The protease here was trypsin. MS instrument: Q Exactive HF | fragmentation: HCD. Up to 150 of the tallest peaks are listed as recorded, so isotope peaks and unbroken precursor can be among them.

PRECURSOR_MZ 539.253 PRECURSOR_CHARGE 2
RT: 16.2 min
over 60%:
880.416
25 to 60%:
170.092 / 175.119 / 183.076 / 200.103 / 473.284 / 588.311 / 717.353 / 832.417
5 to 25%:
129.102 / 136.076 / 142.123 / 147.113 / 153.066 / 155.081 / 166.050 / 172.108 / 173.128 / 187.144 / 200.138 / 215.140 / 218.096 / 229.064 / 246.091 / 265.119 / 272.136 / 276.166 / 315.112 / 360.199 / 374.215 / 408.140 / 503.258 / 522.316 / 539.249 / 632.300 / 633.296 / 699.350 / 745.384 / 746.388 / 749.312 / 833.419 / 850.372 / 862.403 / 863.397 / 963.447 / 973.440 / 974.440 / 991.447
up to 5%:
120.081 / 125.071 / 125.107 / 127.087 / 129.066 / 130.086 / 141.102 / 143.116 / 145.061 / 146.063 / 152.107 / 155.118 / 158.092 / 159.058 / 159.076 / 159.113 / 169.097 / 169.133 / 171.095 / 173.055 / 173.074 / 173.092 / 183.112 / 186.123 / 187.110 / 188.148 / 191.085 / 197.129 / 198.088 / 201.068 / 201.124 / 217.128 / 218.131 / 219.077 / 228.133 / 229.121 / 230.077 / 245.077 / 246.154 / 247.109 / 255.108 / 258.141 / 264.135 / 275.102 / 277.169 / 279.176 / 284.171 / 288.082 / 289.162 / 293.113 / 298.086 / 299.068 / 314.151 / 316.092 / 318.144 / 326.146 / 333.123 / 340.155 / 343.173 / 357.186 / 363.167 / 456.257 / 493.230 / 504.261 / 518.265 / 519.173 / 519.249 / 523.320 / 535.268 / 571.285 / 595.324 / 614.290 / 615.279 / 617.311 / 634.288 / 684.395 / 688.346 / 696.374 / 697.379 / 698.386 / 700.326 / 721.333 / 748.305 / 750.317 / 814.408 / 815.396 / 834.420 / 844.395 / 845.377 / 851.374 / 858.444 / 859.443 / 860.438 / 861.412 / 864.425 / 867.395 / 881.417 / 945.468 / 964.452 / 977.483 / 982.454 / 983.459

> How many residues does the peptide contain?
Residue count: 9.

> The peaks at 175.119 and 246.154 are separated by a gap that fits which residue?
A residue mass of 71.037, that of alanine (A), matches the observed gap of 71.035.

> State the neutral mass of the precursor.
(m/z − 1.00728) × 2 = 1076.491 Da.

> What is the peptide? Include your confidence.
NMSIEEQAR (confidence 99%)

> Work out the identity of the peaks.
y1 at 175.119; y2 at 246.154; y3 at 374.215; y4 at 503.258; y5 at 632.300; y6 at 745.384; y7 at 832.417; b2 at 246.091; b3 at 333.123; y1-NH3 at 158.092; y3-NH3 at 357.186; y5-H2O at 614.290; y5-NH3 at 615.279; y7-H2O at 814.408; y7-NH3 at 815.396; b2-NH3 at 229.064; b3-H2O at 315.112; b3-NH3 at 316.092; a2 at 218.096; y4+i at 504.261; y6+i at 746.388; y7+i at 833.419; y7+2i at 834.420

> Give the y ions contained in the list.
y1, y2, y3, y4, y5, y6 and y7.